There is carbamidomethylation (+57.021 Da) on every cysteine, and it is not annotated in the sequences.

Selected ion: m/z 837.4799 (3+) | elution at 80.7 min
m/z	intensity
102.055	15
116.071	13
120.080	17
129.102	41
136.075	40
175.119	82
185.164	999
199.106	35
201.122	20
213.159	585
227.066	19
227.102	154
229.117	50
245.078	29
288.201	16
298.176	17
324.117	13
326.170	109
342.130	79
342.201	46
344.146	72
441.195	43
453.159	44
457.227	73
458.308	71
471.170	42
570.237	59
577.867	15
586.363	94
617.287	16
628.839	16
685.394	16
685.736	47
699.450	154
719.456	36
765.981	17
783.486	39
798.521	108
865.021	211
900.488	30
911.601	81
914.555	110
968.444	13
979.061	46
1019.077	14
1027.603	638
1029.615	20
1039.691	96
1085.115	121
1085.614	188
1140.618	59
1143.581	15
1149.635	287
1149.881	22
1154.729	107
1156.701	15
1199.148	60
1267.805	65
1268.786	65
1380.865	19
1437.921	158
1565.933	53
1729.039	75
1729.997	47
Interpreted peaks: 175.12: y1 +R, 288.20: y2 +L, 458.31: y4 +GL, 586.36: y5 +Q, 699.45: y6 +L, 798.52: y7 +V, 911.60: y8 +L, 1039.69: y9 +K, 1154.73: y10 +D, 577.87: y10^2, 1267.81: y11 +L, 1437.92: y13 +GL, 719.46: y13^2, 783.49: y14^2 +Q, 1729.04: y15 +Y, 865.02: y15^2, 914.56: y16^2 +V, 979.06: y17^2 +E, 1027.60: y18^2 +P, 1085.12: y19^2 +D, 1149.64: y20^2 +E, 213.16: b2 +IV, 342.20: b3 +E, 457.23: b4 +D, 1019.08: y18-NH3^2, 1140.62: y20-H2O^2, 185.16: a2, 199.11: int PE-CO, 201.12: int VE-CO, 227.07: int ED-H2O, 227.10: int PE, 229.12: int VE, 245.08: int ED, 324.12: int EDP-H2O, 326.17: int PEV, 342.13: int EDP, 344.15: int VED, 441.20: int VEDP, 471.17: int EDPE, 617.29: int PEVYQ, 102.06: imm. E, 136.08: imm. Y, 1085.61: y19^2 isotope
Rank 1: IVEDPEVYQGLLDKLVLQGLLR, 99%
Mods: none
Calculated monoisotopic mass: 2509.4156 Da
Precursor mass error: +0.9 ppm
Explained intensity: 89%
Organism: Homo sapiens
Order not fixed by the main ion series: I1-V2, G10-L11, G19-L20

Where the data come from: In terms of species, the sample is from Homo sapiens. Sample conditions: material: ejaculated spermatozoa. The proteins were cleaved with trypsin. Tandem mass spectra were obtained by HCD.